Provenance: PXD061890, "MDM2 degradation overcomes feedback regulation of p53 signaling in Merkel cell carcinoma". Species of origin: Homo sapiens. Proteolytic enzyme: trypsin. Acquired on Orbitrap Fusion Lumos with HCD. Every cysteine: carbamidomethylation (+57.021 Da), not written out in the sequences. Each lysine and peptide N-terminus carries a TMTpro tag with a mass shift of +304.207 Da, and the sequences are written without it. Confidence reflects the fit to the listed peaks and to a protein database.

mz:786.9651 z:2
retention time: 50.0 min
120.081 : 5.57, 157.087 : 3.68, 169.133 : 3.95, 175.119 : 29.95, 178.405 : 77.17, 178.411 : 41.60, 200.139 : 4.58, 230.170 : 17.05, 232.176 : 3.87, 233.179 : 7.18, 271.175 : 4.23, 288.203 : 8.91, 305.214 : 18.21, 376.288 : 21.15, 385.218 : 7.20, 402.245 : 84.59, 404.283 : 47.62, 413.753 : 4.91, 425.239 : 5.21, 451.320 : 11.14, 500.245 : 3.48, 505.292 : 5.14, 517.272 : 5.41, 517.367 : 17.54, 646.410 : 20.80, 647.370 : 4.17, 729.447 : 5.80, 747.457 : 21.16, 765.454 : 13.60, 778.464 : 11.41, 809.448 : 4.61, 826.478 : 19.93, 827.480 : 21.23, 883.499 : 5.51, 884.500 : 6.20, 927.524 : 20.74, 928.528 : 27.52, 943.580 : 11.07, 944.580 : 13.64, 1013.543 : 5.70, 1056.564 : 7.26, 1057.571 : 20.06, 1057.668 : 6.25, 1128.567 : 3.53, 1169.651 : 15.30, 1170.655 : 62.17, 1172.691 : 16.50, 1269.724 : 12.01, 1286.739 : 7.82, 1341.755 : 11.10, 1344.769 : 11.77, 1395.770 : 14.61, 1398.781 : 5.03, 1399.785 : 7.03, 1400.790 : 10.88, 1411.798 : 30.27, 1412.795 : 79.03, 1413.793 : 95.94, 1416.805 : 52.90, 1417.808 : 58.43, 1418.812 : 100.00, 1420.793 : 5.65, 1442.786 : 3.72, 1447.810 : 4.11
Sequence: VLETPVIDNIR
Match probability: 0.99
Modified residues: only the fixed ones; Calculated mass: 1571.9207 Da; Share of listed intensity explained: 31%; Bonds covered: 9 of 10; Protein match: Transmembrane protein 94 (TMEM94, Q12767); Position in protein: 245-255; Taxon: Homo sapiens; Precursor neutral mass: 1571.916 Da
Assignments:
ion	m/z
y1 +R	175.119
y2 +I	288.203
y3 +N	402.245
y4 +D	517.272
y7 +PVI	826.478
y8 +T	927.524
y9 +E	1056.564
y10 +L	1169.651
b1 +V	404.283
b2 +L	517.367
b3 +E	646.410
b4 +T	747.457
b6 +PV	943.580
y2-NH3	271.175
y3-NH3	385.218
y4-NH3	500.245
y7-NH3	809.448
b4-H2O	729.447
a1	376.288
int. PVID	425.239
cleaved tag	305.214
y7 isotope	827.480